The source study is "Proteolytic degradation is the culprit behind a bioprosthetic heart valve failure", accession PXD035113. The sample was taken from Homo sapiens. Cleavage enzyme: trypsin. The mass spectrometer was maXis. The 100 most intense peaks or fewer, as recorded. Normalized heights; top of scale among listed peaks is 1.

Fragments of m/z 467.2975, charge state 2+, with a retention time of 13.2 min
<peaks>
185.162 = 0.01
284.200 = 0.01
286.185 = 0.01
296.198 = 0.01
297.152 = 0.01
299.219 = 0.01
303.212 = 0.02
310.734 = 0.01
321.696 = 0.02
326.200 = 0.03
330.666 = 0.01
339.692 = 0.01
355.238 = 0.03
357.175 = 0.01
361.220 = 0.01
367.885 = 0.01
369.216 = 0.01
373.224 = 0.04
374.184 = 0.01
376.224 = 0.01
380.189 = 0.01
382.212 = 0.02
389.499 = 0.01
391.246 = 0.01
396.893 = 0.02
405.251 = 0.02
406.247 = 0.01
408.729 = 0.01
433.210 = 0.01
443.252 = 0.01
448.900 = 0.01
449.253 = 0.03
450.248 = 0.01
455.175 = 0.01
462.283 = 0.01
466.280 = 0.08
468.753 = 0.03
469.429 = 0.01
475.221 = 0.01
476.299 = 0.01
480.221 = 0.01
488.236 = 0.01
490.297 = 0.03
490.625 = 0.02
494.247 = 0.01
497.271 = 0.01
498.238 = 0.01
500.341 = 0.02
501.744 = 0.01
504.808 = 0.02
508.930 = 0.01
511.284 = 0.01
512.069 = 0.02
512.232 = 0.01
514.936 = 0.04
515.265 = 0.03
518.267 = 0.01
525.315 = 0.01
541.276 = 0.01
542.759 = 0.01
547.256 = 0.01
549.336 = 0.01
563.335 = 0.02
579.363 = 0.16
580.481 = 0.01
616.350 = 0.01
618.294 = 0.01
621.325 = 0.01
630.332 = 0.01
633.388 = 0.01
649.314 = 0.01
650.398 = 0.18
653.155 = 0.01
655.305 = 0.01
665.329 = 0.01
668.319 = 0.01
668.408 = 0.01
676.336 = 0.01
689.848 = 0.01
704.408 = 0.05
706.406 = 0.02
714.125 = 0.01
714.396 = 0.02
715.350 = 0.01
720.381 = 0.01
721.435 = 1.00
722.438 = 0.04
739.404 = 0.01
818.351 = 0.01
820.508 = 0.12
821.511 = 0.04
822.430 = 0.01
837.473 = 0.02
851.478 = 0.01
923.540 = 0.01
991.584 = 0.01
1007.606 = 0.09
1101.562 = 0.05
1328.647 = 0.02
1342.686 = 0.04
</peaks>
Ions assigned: 185.162: a2, 284.200: b3, 286.185: y2-NH3, 303.212: y2, 355.238: b4, 361.220: y6^2, 405.251: internal LYK, 449.253: y3-NH3, 579.363: y4, 650.398: y5, 704.408: y6-NH3, 721.435: y6, 722.438: y6 13C, 820.508: y7, 821.511: y7 13C
Match: LVAALYKR, 0.99
Calculated mass: 932.5807 Da
Matched intensity: 57%
Backbone bonds with an ion: 5 of 7
Protein match: Lipoprotein lipase (LPL, P06858)
Residues: 95-102
Taxon: Homo sapiens
Residues whose order the peaks leave open: L5-Y6, K7-R8